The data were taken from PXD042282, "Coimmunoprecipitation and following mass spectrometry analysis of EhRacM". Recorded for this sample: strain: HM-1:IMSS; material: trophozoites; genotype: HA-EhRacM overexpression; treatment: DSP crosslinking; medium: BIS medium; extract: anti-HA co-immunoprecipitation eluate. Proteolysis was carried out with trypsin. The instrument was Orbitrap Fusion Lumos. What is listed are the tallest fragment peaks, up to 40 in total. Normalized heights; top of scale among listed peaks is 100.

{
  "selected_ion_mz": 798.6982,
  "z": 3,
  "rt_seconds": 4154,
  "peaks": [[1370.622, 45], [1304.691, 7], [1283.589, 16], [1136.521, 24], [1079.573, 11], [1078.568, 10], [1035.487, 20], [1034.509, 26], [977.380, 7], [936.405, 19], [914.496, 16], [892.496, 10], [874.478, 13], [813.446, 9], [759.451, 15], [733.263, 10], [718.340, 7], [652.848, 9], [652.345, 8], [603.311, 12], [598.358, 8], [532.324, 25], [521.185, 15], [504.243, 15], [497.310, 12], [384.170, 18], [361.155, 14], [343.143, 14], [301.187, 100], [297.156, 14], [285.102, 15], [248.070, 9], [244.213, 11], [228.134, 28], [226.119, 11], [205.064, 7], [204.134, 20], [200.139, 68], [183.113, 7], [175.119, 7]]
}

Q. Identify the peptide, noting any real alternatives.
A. C[+57.0215]SLC[+57.0215]PDPFTEC[+57.0215]LTSQTPVPGK (high, 99%)

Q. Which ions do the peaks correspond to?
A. 301.187: y3 | 204.134: y2 | 914.496: y9 | 521.185: b4 | 361.155: b3 | 343.143: b3-H2O | 497.310: y5 | 733.263: b6 | 248.070: b2 | 813.446: y8 | 598.358: y6 | 977.380: b8

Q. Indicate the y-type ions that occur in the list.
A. y2, y3, y5, y6, y8 and y9.

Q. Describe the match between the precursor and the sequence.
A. The computed m/z is 798.6973; the error is therefore +1.1 ppm.

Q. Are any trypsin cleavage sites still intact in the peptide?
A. No.

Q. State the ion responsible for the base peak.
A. The signal at m/z 301.187 is annotated y3: the last 3 residues (PGK), charge 1+.